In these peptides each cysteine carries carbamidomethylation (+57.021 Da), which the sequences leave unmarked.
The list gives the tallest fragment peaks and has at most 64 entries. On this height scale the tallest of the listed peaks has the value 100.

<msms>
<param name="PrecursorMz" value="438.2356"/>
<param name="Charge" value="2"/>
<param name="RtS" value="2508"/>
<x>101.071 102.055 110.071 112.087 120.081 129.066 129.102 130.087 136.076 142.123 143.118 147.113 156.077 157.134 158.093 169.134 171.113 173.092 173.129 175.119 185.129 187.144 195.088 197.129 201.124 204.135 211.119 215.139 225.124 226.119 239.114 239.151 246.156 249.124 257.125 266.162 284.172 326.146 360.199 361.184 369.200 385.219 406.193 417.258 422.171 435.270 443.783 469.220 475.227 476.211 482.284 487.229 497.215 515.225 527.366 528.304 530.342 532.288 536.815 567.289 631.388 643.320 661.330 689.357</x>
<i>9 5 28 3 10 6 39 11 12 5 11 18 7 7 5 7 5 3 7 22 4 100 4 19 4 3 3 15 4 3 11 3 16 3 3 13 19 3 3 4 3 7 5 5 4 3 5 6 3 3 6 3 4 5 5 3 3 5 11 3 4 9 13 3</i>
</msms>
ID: TIEFTHK (confidence 98%)
PTMs: none
Elemental formula: C40H62N10O12
Calculated mass: 874.4549 Da
Intensity explained: 58%
Taxon: Fusobacterium nucleatum
Assignments:
| m/z | ion |
|---|---|
| 102.055 | imm(E) |
| 110.071 | imm(H) |
| 120.081 | imm(F) |
| 129.102 | y1-H2O |
| 130.087 | y1-NH3 |
| 147.113 | y1 |
| 187.144 | a2 |
| 197.129 | b2-H2O |
| 211.119 | internal-TH-CO |
| 215.139 | b2 |
| 239.114 | internal-TH |
| 249.124 | internal-FT |
| 266.162 | y2-H2O |
| 284.172 | y2 |
| 385.219 | y3 |
| 515.225 | internal-EFTH |
| 532.288 | y4 |
| 643.320 | y5-H2O |
| 661.330 | y5 |

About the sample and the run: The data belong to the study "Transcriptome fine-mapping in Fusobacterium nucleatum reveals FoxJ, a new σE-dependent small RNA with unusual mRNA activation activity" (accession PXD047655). organism=Fusobacterium nucleatum subsp. nucleatum ATCC 23726. Sample conditions: strain: ATCC 23726; material: cells; genome: NZ_CP028109.1. Proteins were digested with trypsin. The instrument was Orbitrap Fusion, and the fragmentation method was HCD.